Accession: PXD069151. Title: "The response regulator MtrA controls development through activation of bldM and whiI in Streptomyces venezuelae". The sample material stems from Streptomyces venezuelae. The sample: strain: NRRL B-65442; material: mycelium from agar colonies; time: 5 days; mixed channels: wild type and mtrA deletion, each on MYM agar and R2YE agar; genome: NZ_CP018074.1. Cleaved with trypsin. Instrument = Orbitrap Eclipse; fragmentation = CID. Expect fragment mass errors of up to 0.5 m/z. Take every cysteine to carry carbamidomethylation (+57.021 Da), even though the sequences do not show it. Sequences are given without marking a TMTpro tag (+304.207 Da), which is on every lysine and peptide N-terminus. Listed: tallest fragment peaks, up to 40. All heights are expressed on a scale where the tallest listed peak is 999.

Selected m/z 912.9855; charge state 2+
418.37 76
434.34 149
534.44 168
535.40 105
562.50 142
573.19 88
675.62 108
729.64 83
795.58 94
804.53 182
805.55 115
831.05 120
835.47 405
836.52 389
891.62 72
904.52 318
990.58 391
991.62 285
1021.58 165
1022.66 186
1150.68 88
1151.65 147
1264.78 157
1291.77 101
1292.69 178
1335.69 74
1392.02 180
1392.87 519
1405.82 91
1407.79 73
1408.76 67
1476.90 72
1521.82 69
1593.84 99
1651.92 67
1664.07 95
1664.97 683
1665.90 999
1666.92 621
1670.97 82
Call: EGALEADTAELFVR (prob. 0.90)
PTMs: only the fixed ones | Formula: C74[13C]7H130N18[15N]2O27 | Calculated mass: 1823.9590 Da | Matched intensity: 29% | Bond coverage: 6 of 13 | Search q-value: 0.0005 | Order not shown by the fragments: G2-A3, A6-D7, T8-E10, L11-R14
Labelled peaks: 418.37 -> y7²⁺; 434.34 -> b1; 534.44 -> y4 or a3; 562.50 -> b3; 675.62 -> b4; 804.53 -> b5; 805.55 -> b5 isotope; 835.47 -> y7; 990.58 -> b7; 991.62 -> b7 isotope; 1021.58 -> y9; 1150.68 -> y10; 1291.77 -> b10